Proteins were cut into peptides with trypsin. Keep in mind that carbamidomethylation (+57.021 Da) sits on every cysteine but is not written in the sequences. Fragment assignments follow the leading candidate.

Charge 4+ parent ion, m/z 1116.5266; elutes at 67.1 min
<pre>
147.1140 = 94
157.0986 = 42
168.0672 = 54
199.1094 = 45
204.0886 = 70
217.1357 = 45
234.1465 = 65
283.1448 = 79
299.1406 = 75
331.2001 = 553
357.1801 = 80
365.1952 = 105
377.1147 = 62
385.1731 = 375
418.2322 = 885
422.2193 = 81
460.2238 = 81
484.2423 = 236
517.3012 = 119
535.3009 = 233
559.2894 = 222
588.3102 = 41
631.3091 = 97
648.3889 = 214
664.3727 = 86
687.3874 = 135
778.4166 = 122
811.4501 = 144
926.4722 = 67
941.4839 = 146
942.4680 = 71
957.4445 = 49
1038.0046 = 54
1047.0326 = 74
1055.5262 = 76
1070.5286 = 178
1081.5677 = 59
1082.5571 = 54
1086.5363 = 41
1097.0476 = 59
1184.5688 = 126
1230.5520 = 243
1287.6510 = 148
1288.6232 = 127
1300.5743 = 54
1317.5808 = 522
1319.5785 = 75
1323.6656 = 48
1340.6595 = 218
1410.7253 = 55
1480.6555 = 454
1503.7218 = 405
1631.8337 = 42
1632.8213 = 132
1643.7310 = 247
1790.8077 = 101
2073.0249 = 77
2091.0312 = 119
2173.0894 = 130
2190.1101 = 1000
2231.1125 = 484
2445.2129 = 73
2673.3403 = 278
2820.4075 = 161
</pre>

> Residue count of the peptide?
Residue count: 37.

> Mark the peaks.
147.1140 -> y1; 234.1465 -> y2; 331.2001 -> y3; 418.2322 -> y4; 517.3012 -> y5; 664.3727 -> y6; 778.4166 -> y7; 941.4839 -> y8; 1070.5286 -> y9; 1230.5520 -> y10; 1317.5808 -> y11; 1480.6555 -> y12; 1643.7310 -> y13; 1790.8077 -> y14; 365.1952 -> b3; 422.2193 -> b4; 535.3009 -> b5; 648.3889 -> b6; 811.4501 -> b7; 926.4722 -> b8; 1055.5262 -> b9; 1184.5688 -> b10; 1340.6595 -> b11; 1503.7218 -> b12; 1631.8337 -> b13; 2091.0312 -> b17; 2190.1101 -> b18; 2445.2129 -> b21; 1287.6510 -> b22 2+; 2673.3403 -> b23; 2820.4075 -> b24; 1410.7253 -> b24 2+; 157.0986 -> y3-H2O 2+; 1300.5743 -> y11-NH3; 2073.0249 -> b17-H2O; 2173.0894 -> b18-NH3; 1086.5363 -> b18-H2O 2+; 199.1094 -> int(PT); 377.1147 -> int(SCE); 385.1731 -> int(PTGE); 460.2238 -> int(PFSQ); 484.2423 -> int(PTGEV); 559.2894 -> int(PFSQV); 631.3091 -> int(PTGEVF)

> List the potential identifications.
INHGILYDEEK(fo)YKPFSQVPTGEVFYYSCEYNFVSPSK
Confidence: probable
Competing matches: n/a

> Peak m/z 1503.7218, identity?
Identity of m/z 1503.7218: b12 - the first 12 residues (INHGILYDEEKY), charge 1+.

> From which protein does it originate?
Complement factor H-related protein 1 (CFHR1, Q03591), residues 28 to 64 (other genes whose proteins hold it: 1).

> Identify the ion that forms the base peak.
m/z 2190.1101 corresponds to b18, i.e. the first 18 residues (INHGILYDEEKYKPFSQV), charge 1+.

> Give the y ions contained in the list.
y1, y2, y3, y4, y5, y6, y7, y8, y9, y10, y11, y12, y13 and y14.